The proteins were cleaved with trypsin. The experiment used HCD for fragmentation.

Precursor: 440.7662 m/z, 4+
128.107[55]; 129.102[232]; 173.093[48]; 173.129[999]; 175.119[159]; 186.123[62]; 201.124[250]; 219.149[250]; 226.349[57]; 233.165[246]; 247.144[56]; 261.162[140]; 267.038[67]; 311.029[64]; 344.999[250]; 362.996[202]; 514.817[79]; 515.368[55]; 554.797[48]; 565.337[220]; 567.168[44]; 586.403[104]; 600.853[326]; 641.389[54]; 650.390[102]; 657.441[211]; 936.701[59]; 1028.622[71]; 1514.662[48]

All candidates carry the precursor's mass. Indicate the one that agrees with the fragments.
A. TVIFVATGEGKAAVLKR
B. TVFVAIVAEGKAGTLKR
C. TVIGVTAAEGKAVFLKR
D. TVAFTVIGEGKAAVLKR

TVIFVATGEGKAAVLKR, candidate A. Matches (b and y ions) = 10 for A, 3 for B, 2 for C and 7 for D.

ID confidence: very high
Identified fragments:
* 173.093 = internal AT
* 173.129 = a2
* 175.119 = y1
* 186.123 = internal GK
* 201.124 = b2
* 219.149 = internal FV-CO
* 233.165 = internal IF-CO
* 247.144 = internal FV
* 261.162 = internal IF
* 514.817 = y10++
* 515.368 = y4
* 565.337 = y11++
* 586.403 = y5
* 600.853 = y12++
* 641.389 = y13-H2O++
* 650.390 = y13++
* 657.441 = y6
* 1028.622 = y10